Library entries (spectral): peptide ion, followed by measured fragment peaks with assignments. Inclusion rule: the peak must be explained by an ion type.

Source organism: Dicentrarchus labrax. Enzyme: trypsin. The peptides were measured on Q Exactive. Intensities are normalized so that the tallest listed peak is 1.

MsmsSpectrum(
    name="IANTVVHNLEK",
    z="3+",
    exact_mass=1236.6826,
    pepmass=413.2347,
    moz=[86.097,87.056,102.056,110.072,129.102,130.086,147.113,157.134,158.092,173.128,185.129,186.087,188.103,198.088,201.123,216.098,237.135,252.109,258.145,269.124,287.135,370.209,450.242,494.236,503.282,640.340,739.408,838.478,939.526],
    h=[1.00,0.04,0.04,0.31,0.16,0.10,0.14,0.11,0.03,0.11,0.06,0.07,0.05,0.03,0.02,0.05,0.03,0.03,0.03,0.04,0.04,0.02,0.02,0.03,0.08,0.12,0.12,0.05,0.03],
    annotation=["immonium L/I","immonium N","immonium E","immonium H","y1-H2O","y1-NH3","y1","a2","AN-CO internal","TV-CO internal","b2","AN internal","NT-CO internal","NT-H2O internal","TV internal","NT internal","VH internal","HN internal","y2-H2O","ANT-H2O internal","ANT internal","y6++","VVHN internal","HNLE internal","y4","y5","y6","y7","y8"]
)
Confidence: 99%

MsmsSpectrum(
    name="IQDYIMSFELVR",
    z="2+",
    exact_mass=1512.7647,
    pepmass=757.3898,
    moz=[120.081,136.076,158.092,175.119,214.155,216.098,217.137,225.123,242.150,244.093,245.131,249.160,251.103,257.160,274.187,277.118,277.154,279.098,340.151,357.177,364.150,370.245,387.271,392.181,407.155,477.235,492.245,495.191,502.230,503.212,516.314,520.241,663.382,691.843,750.414,881.454,994.538,1157.602,1272.630,1383.661],
    h=[0.20,0.13,0.03,0.22,0.04,0.02,0.03,0.17,0.37,0.27,0.03,0.03,0.05,0.02,0.04,0.02,0.02,0.09,0.04,0.46,0.03,0.03,0.11,0.08,0.15,0.03,0.13,0.03,0.03,0.07,0.07,0.11,0.13,0.06,0.44,1.00,0.52,0.31,0.73,0.05],
    annotation=["immonium F","immonium Y","y1-NH3","y1","a2","QD-CO internal","IM-CO internal","b2-NH3","b2","QD internal","IM internal","YI-CO internal","DY-CO internal","y2-NH3","y2","FE internal","YI internal","DY internal","b3-NH3","b3","SFE internal","y3-NH3","y3","DYI internal","QDY internal","SFEL internal","a4","MSFE internal","b4-H2O","b4-NH3","y4","b4","y5","y11-H2O++","y6","y7","y8","y9","y10","y11-NH3"]
)
Confidence: 99%

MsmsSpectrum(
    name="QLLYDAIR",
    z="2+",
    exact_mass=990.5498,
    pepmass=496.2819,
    moz=[84.045,86.097,101.071,136.076,158.092,175.119,214.155,224.139,225.123,242.150,249.159,277.154,288.202,337.223,338.207,359.240,474.267,487.275,615.314,637.329,750.413],
    h=[0.05,1.00,0.04,0.43,0.02,0.13,0.13,0.12,0.02,0.04,0.21,0.05,0.03,0.03,0.03,0.17,0.18,0.08,0.02,0.19,0.13],
    annotation=["immonium Q-NH3","immonium L/I","a1","immonium Y","y1-NH3","y1","a2","b2-H2O","b2-NH3","b2","LY-CO internal","LY internal","y2","b3-H2O","b3-NH3","y3","y4","precursor-H2O++","b5-H2O","y5","y6"]
)
Confidence: 99%

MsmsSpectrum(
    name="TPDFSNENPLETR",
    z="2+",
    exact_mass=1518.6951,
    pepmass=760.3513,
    moz=[120.081,171.113,175.119,185.092,199.107,212.103,213.087,235.107,263.102,276.167,296.124,314.134,360.156,405.209,518.293,615.344,709.830,712.358,729.389,858.435,972.471,1059.506,1206.570,1207.568,1321.594],
    h=[0.47,0.41,0.70,0.14,0.35,0.14,1.00,0.13,0.13,0.59,0.36,0.66,0.25,0.22,0.15,0.74,0.23,0.17,0.56,0.43,0.37,0.84,0.23,0.31,0.37],
    annotation=["immonium F","a2","y1","PD-CO internal","b2","NP internal","PD internal","FS internal","DF internal","y2","b3-H2O","b3","PDF internal","y3","y4","y5","y12++","y6-NH3","y6","y7","y8","y9","y10","y10 isotope","y11"]
)
Confidence: 99%

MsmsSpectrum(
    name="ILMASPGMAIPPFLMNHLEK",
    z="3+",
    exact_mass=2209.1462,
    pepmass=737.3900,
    moz=[199.181,227.175,258.145,286.122,290.117,316.168,357.159,358.216,470.244,564.798,613.323,640.339,670.359,700.348,771.381,872.435,884.468,1031.530,1128.586,1207.628,1225.640,1338.715],
    h=[0.35,0.35,0.07,0.17,0.05,0.05,0.44,0.09,0.17,0.06,0.36,0.07,0.05,0.05,0.08,0.06,0.08,0.06,0.19,0.05,1.00,0.05],
    annotation=["a2","b2","y2-H2O","PGM internal","MAS internal","LMA internal","PGMA internal","b3","PGMAI internal","y9++","y10++","y5","b7","PPFLMN internal","y6","b9","y7","y8","y9","y10-H2O","y10","y11"]
)
Confidence: 99%